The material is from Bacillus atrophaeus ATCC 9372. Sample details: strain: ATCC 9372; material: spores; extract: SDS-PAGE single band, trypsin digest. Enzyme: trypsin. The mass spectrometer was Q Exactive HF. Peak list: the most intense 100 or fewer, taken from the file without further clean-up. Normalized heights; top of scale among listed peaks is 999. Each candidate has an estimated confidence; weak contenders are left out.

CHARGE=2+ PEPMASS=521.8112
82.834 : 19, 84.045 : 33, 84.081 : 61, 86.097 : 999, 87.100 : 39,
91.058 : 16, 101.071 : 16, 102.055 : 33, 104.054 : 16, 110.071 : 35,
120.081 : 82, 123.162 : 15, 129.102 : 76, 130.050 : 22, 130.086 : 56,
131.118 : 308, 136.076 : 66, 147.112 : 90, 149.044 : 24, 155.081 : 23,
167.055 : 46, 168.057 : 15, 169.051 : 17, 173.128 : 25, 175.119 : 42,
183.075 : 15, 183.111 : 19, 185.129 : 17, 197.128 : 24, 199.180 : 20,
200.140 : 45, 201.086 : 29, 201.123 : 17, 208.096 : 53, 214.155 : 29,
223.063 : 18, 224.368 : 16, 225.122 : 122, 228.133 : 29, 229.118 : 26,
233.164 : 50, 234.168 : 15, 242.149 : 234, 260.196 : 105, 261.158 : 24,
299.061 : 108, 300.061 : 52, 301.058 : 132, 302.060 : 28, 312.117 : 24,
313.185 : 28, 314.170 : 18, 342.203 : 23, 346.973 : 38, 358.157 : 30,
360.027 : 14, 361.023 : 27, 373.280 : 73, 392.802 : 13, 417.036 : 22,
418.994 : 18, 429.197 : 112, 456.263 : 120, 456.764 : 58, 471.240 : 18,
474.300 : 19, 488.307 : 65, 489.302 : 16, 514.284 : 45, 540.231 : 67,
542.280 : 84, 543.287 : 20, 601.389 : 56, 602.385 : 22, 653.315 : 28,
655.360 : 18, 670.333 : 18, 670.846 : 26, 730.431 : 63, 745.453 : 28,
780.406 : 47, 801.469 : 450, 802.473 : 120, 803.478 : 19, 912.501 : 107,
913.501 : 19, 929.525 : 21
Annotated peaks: 86.097 -> immonium L/I; 801.469 -> y7; 242.149 -> b2; 225.122 -> b2-NH3; 802.473 -> y7 13C; 456.263 -> y8-H2O++; 429.197 -> int(AELD); 912.501 -> y8-NH3; 260.196 -> y2; 147.112 -> y1; 129.102 -> y1-H2O; 373.280 -> y3; 488.307 -> y4; 730.431 -> y6; 84.081 -> immonium K-NH3; 456.764 -> y8-H2O++ 13C; 601.389 -> y5; 130.086 -> y1-NH3; 87.100 -> immonium L/I 13C; 84.045 -> immonium E-H2O; 102.055 -> immonium E; 358.157 -> int(ELD); 201.086 -> int(AE); 214.155 -> a2; 653.315 -> b6-NH3; 313.185 -> b3; 229.118 -> int(LD); 342.203 -> int(LDI); 929.525 -> y8; 913.501 -> y8-NH3 13C; 803.478 -> y7 13C2; 670.333 -> b6; 471.240 -> int(ELDI); 314.170 -> int(AEL); 201.123 -> int(LD-CO); 101.071 -> immonium Q; 183.075 -> int(AE-H2O)
Hits:
* LQAELDILK (prob. 99%)
Modifications: none
Formula: C47H83N11O15
Calculated mass: 1041.6070 Da
Precursor error: +0.8 ppm
Share of listed intensity explained: 64%
Protein match: Hydrolase (BATR1942_15815, A0ABM5M208)